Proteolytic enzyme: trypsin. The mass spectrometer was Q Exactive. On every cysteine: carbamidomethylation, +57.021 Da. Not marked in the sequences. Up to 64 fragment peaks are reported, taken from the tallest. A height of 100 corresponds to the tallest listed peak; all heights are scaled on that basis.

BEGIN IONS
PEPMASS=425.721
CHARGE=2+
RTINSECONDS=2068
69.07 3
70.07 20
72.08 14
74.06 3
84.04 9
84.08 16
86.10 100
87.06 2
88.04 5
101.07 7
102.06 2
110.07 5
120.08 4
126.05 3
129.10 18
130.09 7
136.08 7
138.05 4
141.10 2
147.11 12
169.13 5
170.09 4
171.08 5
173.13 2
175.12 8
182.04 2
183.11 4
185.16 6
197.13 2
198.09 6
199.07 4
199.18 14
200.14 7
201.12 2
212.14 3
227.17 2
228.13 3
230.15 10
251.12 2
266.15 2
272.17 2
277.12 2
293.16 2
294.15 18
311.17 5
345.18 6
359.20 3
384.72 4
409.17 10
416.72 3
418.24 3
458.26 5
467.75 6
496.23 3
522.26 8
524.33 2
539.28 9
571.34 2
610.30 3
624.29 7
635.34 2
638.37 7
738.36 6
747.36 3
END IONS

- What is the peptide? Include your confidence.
  QSLIDM(+15.99)K (prob. 99%)

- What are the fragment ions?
  147.11 y(1) +K, 294.15 y(2) +M(+15.99), 409.17 y(3) +D, 522.26 y(4) +I, 635.34 y(5) +L, 129.10 y(1)-H2O, 130.09 y(1)-NH3, 230.15 y(2)-CH4SO, 345.18 y(3)-CH4SO, 458.26 y(4)-CH4SO, 571.34 y(5)-CH4SO, 198.09 b(2)-H2O, 199.07 b(2)-NH3, 311.17 b(3)-H2O, 539.28 b(5)-H2O, 101.07 a(1), 416.72 p-H2O^2, 173.13 int. SL-CO, 183.11 int. SL-H2O, 199.18 int. LI-CO, 201.12 int. SL, 227.17 int. LI, 84.04 Imm-Q-NH3, 84.08 Imm-K-NH3, 86.10 Imm-L/I, 88.04 Imm-D

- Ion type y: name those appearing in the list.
  y1, y2, y3, y4 and y5.

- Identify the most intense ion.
  mz=86.10; ion=Imm-L/I; description=the immonium ion of leucine or isoleucine

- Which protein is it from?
  Carnitine O-acetyltransferase (MEDL_67264, A0A8S3VE65), residues 556 to 562.

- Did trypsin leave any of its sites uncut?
  Count: 0.